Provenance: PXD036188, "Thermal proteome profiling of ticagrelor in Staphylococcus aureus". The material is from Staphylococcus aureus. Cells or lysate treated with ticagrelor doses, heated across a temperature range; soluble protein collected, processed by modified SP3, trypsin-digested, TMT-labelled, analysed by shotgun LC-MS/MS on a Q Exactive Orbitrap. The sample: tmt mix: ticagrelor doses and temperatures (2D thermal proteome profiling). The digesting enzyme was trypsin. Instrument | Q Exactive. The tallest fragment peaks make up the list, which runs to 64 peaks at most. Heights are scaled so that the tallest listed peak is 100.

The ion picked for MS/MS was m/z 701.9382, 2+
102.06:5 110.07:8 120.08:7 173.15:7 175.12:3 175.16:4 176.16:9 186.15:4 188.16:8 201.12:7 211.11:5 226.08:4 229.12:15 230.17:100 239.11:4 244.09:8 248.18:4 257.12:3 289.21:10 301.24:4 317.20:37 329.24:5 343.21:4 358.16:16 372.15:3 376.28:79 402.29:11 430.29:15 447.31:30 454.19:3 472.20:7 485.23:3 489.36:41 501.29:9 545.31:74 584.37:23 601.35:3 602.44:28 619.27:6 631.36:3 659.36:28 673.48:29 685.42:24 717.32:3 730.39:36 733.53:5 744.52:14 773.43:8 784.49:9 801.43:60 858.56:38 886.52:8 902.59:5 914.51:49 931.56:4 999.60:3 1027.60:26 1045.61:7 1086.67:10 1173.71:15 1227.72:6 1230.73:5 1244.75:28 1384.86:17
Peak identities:
376.28: y1 +K(+229.16)
489.36: y2 +I
602.44: y3 +L
902.59: y6 +NVS
329.24: b1 +(+229.16)-V
501.29: b3 +GD
801.43: b6 +NVS
914.51: b7 +L
1027.60: b8 +I
999.60: y7-H2O
301.24: a1
773.43: a6
886.52: a7
230.17: intact tag
Leading candidate: (+229.16)-VGDNVSLIK(+229.16) [0.95]
Mods: a TMT 6/10/11-plex tag on the N-terminus and a TMT 6/10/11-plex tag on K9
Chemical formula: C57[13C]8H113N13[15N]2O18
Mass error: +1.5 ppm
Matched intensity: 40%
Backbone bonds with an ion: 5 of 8
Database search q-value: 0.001
Stretches of unproven order: G2-D3, N4-S6